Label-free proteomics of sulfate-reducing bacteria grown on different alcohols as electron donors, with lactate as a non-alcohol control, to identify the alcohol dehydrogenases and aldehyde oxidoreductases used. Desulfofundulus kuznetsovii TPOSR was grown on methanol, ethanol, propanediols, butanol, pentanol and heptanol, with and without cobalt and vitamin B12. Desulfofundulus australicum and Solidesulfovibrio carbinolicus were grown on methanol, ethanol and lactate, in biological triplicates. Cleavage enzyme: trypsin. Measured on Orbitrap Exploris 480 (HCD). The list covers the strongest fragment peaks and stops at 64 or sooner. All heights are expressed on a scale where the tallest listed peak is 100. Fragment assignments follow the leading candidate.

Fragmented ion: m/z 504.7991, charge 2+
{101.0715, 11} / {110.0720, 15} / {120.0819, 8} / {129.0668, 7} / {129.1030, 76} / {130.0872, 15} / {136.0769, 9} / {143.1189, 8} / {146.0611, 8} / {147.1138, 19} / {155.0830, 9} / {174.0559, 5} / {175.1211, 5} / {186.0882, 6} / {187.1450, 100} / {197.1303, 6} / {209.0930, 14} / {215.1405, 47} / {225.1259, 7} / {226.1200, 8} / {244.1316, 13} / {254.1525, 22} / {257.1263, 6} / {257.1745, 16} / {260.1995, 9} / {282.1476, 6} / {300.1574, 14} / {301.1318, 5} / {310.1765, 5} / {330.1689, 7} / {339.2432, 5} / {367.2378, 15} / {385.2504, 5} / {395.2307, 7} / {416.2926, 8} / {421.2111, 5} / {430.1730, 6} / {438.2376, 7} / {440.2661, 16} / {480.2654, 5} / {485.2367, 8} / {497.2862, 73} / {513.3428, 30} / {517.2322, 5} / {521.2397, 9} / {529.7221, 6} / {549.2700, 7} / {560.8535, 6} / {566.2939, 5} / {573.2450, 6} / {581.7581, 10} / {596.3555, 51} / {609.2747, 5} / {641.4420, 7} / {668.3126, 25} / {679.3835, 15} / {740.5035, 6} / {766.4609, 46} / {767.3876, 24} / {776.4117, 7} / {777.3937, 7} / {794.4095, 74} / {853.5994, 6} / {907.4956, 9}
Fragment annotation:
| m/z | ion |
|---|---|
| 175.12 | y1+ |
| 440.27 | y4+ |
| 497.29 | y5+ |
| 596.36 | y6+ |
| 766.46 | y8+ |
| 300.16 | b3+ |
| 225.13 | b2-H2O+ |
| 282.15 | b3-H2O+ |
| 395.23 | b4-H2O+ |
| 215.14 | a2+ |
| 254.15 | int. VGP |
| 367.24 | int. LVGP |
Possible peptides:
#1 EIGLVGPPAR, 99%
Modified residues: none
Monoisotopic mass: 1007.5764 Da
Observed mass: 1007.584 Da
Stretches of unproven order: E1-I2, P7-A9
Likely also present: TLDLQQYK [z=2] - y1+ 147.11, y2+ 310.18, b3+ 330.17, y3+ 438.24, y4+ 566.29, y5+ 679.38, y6+ 794.41, y7+ 907.50